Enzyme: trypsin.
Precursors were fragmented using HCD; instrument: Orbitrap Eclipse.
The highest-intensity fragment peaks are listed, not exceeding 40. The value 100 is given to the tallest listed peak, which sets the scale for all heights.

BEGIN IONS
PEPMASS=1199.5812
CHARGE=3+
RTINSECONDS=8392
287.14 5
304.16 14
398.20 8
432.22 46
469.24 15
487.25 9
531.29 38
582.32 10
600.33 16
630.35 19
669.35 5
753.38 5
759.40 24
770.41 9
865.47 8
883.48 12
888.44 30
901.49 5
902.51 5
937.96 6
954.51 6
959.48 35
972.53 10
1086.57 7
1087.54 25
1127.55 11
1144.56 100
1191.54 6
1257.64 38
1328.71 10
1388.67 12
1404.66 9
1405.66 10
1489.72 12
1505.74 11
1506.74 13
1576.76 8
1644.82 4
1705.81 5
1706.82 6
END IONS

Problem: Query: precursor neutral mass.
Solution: 3595.722 Da, where the mass equals 3 times (m/z − 1.00728).

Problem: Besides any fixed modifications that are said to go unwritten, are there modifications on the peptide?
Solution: Yes, it carries oxidation on M23.

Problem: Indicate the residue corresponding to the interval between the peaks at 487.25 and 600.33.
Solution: Spacing 113.08 -> leucine or isoleucine (L/I), residue mass 113.08.

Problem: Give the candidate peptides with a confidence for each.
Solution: ASGASILSTLANLEGEETFEATM[Oxidation]LGQAEEVVQER [very high]

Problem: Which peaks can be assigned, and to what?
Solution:
- b4, 287.14
- y2, 304.16
- y3, 432.22
- b6-H2O, 469.24
- b6, 487.25
- y4, 531.29
- b7-H2O, 582.32
- b7, 600.33
- y5, 630.35
- b8-H2O, 669.35
- y13 2+, 753.38
- y6, 759.40
- b9-H2O, 770.41
- b10-H2O, 883.48
- y7, 888.44
- b10, 901.49
- b11-H2O, 954.51
- y8, 959.48
- b11, 972.53
- b12, 1086.57
- y9, 1087.54
- y10-NH3, 1127.55
- y10, 1144.56
- y11, 1257.64
- b14, 1328.71
- y12, 1404.66
- y12 isotope, 1405.66
- y13, 1505.74
- y13 isotope, 1506.74
- y14, 1576.76
- y15, 1705.81
- y15 isotope, 1706.82

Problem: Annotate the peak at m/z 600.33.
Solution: The annotation at m/z 600.33 is b7, which stands for the first 7 residues (ASGASIL), charge 1+.

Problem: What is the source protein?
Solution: T-complex protein 1 subunit alpha (TCP1, P18279), residues 322 to 355.

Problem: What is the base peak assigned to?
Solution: The ion at m/z 1144.56 is y10, corresponding to the last 10 residues (GQAEEVVQER), charge 1+.

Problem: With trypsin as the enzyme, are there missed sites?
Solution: The peptide contains none.